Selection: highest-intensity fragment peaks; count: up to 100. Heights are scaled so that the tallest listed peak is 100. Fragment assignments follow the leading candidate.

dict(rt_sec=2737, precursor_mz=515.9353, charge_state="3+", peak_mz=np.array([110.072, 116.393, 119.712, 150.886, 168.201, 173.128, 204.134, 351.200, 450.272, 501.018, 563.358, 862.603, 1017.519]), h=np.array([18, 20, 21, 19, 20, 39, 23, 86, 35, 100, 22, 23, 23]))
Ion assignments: Imm-H at 110.072 | a2 at 173.128 | y2 at 204.134 | y3 at 351.200 | y4 at 450.272 | y5 at 563.358
Sequences that fit:
#1 SLDHDNTSLLVFGK, 90%
Molecular formula: C68H108N18O23
Intensity explained: 50%
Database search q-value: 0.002
Protein: Alpha-mannosidase (AFUA_3G08200, Q4WX47)
Stretches of unproven order: S1-L9, G13-K14

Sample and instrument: Digestion was done with trypsin. Acquired on Q Exactive.